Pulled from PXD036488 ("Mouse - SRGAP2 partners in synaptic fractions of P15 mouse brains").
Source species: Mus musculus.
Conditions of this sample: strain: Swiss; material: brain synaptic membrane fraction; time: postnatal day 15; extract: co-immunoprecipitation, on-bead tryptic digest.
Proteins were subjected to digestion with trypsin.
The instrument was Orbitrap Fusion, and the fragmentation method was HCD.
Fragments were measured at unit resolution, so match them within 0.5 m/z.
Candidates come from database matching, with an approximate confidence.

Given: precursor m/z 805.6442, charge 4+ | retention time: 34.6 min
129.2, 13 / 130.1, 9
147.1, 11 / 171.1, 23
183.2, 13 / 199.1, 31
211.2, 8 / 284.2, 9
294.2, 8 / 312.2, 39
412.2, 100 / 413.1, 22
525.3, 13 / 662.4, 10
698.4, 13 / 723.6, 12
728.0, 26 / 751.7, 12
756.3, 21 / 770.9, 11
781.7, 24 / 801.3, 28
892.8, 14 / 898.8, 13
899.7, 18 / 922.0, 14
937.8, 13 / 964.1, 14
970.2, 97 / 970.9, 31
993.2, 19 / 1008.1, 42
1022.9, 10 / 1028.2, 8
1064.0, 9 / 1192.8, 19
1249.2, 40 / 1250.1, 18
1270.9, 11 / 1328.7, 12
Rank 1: TPLPTVNERDTENHTSVDGYTETHIPPAK (probable)
Chemical formula: C138H215N39O50 | Error: -0.1 ppm | Share of listed intensity explained: 61% | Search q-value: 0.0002
Fragment annotation:
y1-H2O 129.2
y1 147.1
a2 171.1
b2 199.1
a3 284.2
b3-H2O 294.2
b3 312.2
y4 412.2
y4 iso1 413.1
y5 525.3
y6 662.4
b7 723.6
precursor-H2O++++ 801.3
y26+++ 970.2
y27+++ 1008.1
y22++ 1249.2
b23-H2O++ 1270.9
y12 1328.7